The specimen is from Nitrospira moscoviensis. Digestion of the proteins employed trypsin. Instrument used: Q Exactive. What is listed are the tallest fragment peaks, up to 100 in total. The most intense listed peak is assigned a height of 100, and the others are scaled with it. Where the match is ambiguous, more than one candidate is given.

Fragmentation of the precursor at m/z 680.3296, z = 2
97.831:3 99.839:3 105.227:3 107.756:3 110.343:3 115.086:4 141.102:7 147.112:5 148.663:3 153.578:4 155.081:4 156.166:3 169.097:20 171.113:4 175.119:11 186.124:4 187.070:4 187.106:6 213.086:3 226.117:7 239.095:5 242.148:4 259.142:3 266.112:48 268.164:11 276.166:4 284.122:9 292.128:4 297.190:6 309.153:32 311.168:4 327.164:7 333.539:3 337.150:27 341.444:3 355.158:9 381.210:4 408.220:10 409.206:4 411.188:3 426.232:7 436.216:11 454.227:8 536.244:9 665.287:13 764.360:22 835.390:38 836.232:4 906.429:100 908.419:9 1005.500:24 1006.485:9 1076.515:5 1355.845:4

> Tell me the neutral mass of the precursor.
Result 1358.645 Da; calc: (m/z − 1.00728) × 2.

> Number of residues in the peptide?
It contains 13 residues.

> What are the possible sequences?
EGPAVAAVEEMTR (confidence 99%)

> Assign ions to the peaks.
internal PA-CO (141.102); internal GP (155.081); internal PA (169.097); internal AV (171.113); y1+ (175.119); b2+ (187.070); internal GPA (226.117); internal AVA (242.148); y2-NH3+ (259.142); b3-H2O+ (266.112); internal PAV (268.164); y2+ (276.166); b3+ (284.122); a4+ (327.164); b4-H2O+ (337.150); b4+ (355.158); a5+ (426.232); b5-H2O+ (436.216); b5+ (454.227); y4+ (536.244); y5+ (665.287); y6+ (764.360); y7+ (835.390); y8+ (906.429); y9+ (1005.500)